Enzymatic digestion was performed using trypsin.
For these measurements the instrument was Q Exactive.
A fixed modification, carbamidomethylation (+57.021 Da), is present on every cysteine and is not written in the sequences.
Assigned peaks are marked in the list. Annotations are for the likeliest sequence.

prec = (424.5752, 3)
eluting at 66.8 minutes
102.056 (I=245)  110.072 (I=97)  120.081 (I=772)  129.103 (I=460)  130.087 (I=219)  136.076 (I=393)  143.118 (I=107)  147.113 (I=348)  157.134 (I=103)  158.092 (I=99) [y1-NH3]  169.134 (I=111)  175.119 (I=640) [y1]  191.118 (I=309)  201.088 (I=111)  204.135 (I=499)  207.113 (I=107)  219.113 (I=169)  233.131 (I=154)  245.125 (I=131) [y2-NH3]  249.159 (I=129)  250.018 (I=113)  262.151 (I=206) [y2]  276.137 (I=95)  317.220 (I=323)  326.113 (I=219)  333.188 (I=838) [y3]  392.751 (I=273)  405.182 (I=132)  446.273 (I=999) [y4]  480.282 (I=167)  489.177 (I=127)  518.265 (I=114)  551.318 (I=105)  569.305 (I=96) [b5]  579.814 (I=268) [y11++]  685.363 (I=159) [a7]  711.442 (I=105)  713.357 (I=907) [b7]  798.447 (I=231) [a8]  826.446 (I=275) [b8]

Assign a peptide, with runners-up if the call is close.
LSRPDSGILASR
Estimated confidence: high, 99%
Likely co-fragmented peptide: M(ox)KEIAEAYLGK/3 at m/z 423.56, with y1 147.11, y2 204.14, b2 276.14, y3 317.22, b3 405.18, y4 480.28, b4 518.27, y5 551.32